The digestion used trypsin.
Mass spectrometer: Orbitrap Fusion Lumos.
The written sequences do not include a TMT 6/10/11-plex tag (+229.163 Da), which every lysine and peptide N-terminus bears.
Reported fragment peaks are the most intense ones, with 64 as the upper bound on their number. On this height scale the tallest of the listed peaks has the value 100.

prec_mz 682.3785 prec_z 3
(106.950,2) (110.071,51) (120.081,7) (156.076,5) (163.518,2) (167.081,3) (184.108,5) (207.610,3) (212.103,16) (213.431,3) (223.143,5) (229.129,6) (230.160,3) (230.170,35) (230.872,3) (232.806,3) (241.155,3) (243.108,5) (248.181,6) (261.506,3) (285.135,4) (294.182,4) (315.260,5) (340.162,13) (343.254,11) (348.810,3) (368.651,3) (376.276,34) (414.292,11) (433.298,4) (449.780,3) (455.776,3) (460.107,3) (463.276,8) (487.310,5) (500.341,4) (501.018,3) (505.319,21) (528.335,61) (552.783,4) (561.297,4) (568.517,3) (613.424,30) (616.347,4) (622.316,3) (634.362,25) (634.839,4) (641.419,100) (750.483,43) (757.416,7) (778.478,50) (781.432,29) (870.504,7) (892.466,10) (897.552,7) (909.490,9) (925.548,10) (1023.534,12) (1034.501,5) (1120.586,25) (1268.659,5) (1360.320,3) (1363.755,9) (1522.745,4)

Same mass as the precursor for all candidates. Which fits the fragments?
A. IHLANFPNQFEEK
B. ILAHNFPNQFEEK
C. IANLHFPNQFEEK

C, peptide IANLHFPNQFEEK. Matched b and y ions per candidate: 11 for A, 11 for B and 14 for C.

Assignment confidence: high
Ions assigned:
- 110.071: imm. H
- 120.081: imm. F
- 184.108: int. PN-CO
- 212.103: int. PN
- 230.170: tag ion
- 243.108: int. NQ
- 285.135: int. HF
- 315.260: a1
- 340.162: int. PNQ
- 343.254: b1
- 376.276: y1
- 414.292: b2
- 463.276: b6++
- 487.310: y2-H2O
- 500.341: a3
- 505.319: y2
- 528.335: b3
- 613.424: a4
- 616.347: y3-H2O
- 634.362: y3
- 641.419: b4
- 750.483: a5
- 778.478: b5
- 781.432: y4
- 892.466: y5-NH3
- 897.552: a6
- 909.490: y5
- 925.548: b6
- 1023.534: y6
- 1120.586: y7